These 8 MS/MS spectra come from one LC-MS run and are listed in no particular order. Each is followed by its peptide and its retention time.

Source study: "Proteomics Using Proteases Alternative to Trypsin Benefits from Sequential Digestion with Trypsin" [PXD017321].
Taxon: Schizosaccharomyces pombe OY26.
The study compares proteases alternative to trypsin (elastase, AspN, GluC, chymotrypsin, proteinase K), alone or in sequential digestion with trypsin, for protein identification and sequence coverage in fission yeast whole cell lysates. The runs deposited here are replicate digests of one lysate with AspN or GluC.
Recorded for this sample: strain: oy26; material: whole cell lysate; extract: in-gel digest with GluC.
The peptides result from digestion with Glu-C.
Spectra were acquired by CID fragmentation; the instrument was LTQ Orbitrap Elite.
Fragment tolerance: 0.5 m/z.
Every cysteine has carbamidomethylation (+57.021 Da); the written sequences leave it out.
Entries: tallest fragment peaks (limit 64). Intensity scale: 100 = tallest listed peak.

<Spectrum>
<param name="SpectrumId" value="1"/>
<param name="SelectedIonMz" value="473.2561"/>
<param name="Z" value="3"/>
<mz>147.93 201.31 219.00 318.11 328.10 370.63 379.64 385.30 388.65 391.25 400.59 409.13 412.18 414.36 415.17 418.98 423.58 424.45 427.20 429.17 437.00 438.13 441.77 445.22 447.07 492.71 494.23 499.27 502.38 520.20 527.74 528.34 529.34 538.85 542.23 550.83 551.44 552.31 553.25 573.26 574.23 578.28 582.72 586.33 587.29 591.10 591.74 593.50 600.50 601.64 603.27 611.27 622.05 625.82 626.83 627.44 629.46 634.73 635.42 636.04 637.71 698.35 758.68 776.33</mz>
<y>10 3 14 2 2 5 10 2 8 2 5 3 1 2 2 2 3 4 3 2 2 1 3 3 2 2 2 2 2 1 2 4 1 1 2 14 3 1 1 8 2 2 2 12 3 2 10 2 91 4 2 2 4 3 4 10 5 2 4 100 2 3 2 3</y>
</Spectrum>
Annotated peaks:
m/z 636.04: b12++
m/z 600.50: b11++
m/z 219.00: y2+
m/z 550.83: b10++
m/z 147.93: y1+
m/z 591.74: b11-NH3++ or b11-H2O++
m/z 573.26: b5+
m/z 328.10: b3-NH3+
m/z 494.23: b9++
m/z 318.11: y3+
m/z 574.23: b5+ M+1
Proposed sequence: SEKVEKSAQLVAE
Probability correct: 99%
Eluted at 45.7 min

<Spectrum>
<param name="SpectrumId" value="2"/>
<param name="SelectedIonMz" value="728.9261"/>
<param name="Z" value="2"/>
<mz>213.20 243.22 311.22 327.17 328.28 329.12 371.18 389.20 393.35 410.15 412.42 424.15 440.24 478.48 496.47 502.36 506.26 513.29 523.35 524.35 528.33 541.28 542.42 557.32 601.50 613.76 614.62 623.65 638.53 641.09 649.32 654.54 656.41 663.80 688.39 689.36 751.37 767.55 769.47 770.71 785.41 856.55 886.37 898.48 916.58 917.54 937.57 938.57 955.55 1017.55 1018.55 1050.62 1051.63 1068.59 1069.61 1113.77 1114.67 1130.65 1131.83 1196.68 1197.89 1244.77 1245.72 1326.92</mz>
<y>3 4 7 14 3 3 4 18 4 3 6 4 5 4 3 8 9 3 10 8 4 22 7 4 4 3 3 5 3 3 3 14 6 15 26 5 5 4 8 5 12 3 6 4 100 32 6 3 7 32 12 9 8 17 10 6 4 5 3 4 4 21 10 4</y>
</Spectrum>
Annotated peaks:
m/z 916.58: y8+
m/z 917.54: y8+ M+1
m/z 1017.55: y9+
m/z 688.39: y6+
m/z 541.28: b5+
m/z 1244.77: y11+
m/z 389.20: y3+
m/z 1068.59: b10+
m/z 327.17: b3+
m/z 654.54: b12-H2O++
m/z 1018.55: y9+ M+1
m/z 523.35: b5-H2O+
m/z 1069.61: b10+ M+1
m/z 1245.72: y11+ M+1
m/z 1050.62: b10-H2O+
m/z 502.36: y4+
m/z 769.47: b7+
m/z 955.55: b9+
m/z 542.42: b5+ M+1
m/z 937.57: b9-H2O+
m/z 412.42: a4+
m/z 1130.65: y10+
m/z 440.24: b4+
m/z 689.36: y6+ M+1
m/z 751.37: b7-H2O+
m/z 601.50: y5+
m/z 243.22: y2-H2O+
m/z 1196.68: b11+
m/z 371.18: y3-H2O+
m/z 898.48: y8-H2O+
m/z 513.29: a5+
m/z 856.55: b8+
m/z 1131.83: y10+ M+1
m/z 213.20: b2+
Proposed sequence: IVNLTPMSVIKEI
Probability correct: 99%
Eluted at 110.2 min

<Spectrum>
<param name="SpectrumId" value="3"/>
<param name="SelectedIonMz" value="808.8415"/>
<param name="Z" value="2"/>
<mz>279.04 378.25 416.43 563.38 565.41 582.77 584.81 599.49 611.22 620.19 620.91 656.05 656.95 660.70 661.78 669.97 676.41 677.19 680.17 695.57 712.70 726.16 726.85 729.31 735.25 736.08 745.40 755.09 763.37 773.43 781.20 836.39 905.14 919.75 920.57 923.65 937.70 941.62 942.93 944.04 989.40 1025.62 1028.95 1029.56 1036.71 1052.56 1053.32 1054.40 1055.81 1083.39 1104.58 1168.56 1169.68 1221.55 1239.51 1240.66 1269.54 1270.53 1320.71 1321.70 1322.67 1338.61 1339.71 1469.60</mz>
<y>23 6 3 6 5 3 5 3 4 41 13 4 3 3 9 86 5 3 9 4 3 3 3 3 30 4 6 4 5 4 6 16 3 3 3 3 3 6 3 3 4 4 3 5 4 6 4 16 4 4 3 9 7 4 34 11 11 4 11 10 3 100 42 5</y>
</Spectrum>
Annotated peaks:
m/z 1338.61: b12+
m/z 1339.71: b12+ M+1
m/z 1239.51: b11+
m/z 279.04: y2+
m/z 1054.40: b9+
m/z 836.39: y7+
m/z 1320.71: b12-H2O+
m/z 1240.66: b11+ M+1
m/z 1269.54: y11+
m/z 1321.70: b12-H2O+ M+1
m/z 680.17: b6+
m/z 1168.56: b10+
m/z 1169.68: b10+ M+1
m/z 1052.56: y9+
m/z 378.25: y3+
m/z 781.20: b7+
m/z 563.38: y5+
m/z 763.37: b7-H2O+
m/z 676.41: y6+
m/z 565.41: b5+
m/z 1221.55: b11-H2O+
m/z 1270.53: y11+ M+1
Proposed sequence: FSLGCDTCLNAVME
Probability correct: 99%
Eluted at 111.2 min

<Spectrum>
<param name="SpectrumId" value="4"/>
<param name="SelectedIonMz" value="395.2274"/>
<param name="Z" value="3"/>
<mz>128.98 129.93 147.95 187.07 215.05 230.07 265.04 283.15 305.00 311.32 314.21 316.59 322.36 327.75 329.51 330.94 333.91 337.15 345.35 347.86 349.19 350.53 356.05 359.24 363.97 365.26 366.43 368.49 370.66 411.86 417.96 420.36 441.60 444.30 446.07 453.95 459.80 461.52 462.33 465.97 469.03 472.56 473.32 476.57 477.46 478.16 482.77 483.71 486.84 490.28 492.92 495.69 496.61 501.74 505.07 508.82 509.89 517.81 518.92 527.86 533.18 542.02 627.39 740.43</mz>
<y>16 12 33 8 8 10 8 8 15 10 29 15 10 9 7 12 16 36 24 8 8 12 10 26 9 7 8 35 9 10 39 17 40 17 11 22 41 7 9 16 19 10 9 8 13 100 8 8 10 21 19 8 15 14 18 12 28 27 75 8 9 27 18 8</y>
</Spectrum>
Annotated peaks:
m/z 478.16: y8++
m/z 518.92: b9++
m/z 147.95: y1+
m/z 314.21: y5++
m/z 542.02: y9++
m/z 490.28: y4+
m/z 627.39: y5+
m/z 420.36: y7++
m/z 444.30: b4+
m/z 462.33: b8++
m/z 370.66: y6++
m/z 740.43: y6+
m/z 347.86: b6++
Proposed sequence: TKDVLHKTIE
Probability correct: 99%
Eluted at 38.2 min

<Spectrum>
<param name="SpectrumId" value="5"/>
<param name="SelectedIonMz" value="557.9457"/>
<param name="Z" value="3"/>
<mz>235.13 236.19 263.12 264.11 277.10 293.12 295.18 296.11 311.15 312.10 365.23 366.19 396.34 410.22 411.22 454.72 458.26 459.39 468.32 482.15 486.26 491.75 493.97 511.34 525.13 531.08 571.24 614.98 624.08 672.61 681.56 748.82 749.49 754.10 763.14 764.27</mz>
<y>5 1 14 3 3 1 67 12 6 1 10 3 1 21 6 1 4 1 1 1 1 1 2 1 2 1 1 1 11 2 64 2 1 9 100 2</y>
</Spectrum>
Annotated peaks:
m/z 763.14: b12++
m/z 681.56: b11++
m/z 624.08: b10++
m/z 754.10: b12-H2O++
m/z 311.15: y2+
Proposed sequence: LKERINDLTYDYE
Probability correct: 99%
Eluted at 69.7 min

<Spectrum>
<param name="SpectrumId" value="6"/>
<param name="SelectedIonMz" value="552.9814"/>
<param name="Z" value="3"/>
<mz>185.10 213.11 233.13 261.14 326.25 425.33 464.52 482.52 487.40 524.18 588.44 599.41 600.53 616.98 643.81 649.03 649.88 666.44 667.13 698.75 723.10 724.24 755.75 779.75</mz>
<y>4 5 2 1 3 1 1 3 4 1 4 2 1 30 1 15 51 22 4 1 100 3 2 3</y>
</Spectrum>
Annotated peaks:
m/z 723.10: y13++
m/z 616.98: y11++
m/z 666.44: y12++
m/z 213.11: b2+
m/z 185.10: a2+
m/z 588.44: y10++
m/z 326.25: b3+
m/z 779.75: y14++
m/z 599.41: y5+
m/z 425.33: b4+
Proposed sequence: VILVGGMTRMPRVVE
Probability correct: 99%
Eluted at 83.5 min

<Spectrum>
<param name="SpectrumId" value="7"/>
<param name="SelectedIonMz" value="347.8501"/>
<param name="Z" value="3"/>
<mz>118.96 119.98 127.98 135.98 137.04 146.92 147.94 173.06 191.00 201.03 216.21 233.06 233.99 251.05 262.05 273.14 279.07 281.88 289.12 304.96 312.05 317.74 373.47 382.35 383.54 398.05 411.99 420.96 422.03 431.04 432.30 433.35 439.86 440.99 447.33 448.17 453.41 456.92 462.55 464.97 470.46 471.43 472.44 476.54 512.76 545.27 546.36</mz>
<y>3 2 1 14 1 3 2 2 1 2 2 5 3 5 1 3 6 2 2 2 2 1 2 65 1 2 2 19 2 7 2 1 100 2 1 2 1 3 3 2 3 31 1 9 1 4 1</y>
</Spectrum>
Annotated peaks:
m/z 439.86: y7++
m/z 382.35: y6++
m/z 135.98: imm Y
m/z 279.07: b2+
m/z 251.05: a2+
m/z 545.27: y4+
m/z 273.14: y4++
m/z 432.30: y3+
m/z 546.36: y4+ M+1
Proposed sequence: YDAFIRKE
Probability correct: 99%
Eluted at 49.1 min

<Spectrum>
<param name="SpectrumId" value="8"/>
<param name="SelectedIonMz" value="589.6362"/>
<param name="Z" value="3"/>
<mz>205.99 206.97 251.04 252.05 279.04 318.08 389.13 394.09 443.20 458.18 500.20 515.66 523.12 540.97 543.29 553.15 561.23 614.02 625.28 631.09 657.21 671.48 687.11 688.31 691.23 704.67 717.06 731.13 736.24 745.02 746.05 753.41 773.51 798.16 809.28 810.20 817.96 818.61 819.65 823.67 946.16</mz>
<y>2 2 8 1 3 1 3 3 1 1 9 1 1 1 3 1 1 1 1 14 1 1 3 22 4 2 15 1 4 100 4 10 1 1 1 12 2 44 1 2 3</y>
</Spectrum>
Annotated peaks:
m/z 745.02: y12++
m/z 818.61: y13++
m/z 688.31: b11-H2O++
m/z 631.09: y10++
m/z 810.20: b13++ or y13-NH3++
m/z 251.04: a2+
m/z 279.04: b2+
m/z 394.09: b3+
Proposed sequence: MFDLNTCLRKNILE
Probability correct: 99%
Eluted at 92.6 min